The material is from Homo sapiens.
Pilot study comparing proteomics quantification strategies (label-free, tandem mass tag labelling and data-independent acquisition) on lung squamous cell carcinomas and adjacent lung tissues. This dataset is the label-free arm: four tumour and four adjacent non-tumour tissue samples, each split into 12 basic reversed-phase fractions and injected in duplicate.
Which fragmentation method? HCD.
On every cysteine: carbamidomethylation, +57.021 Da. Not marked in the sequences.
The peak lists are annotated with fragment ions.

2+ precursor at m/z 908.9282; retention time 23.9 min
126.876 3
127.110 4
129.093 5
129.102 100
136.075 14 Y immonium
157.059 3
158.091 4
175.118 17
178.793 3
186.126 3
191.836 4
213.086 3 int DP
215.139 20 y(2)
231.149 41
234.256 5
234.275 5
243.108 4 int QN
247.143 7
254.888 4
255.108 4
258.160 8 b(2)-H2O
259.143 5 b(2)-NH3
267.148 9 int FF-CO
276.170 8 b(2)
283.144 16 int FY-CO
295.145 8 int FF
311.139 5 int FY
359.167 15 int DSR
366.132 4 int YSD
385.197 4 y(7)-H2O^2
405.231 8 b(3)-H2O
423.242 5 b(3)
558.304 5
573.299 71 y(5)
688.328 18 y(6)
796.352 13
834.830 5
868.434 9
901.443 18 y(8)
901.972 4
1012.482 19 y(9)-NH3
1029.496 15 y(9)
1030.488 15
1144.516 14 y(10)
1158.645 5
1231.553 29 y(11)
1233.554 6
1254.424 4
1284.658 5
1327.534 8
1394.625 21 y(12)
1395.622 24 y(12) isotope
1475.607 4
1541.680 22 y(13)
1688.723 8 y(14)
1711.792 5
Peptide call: KFFYSDQNVDSRDPV [0.99]
Calculated monoisotopic mass: 1815.8428 Da
Error: -0.5 ppm
Matched intensity: 57%
Cleavages seen: 10 of 14
Precursor neutral mass: 1815.842 Da
Order not shown by the fragments: N8-V9, S11-D13, P14-V15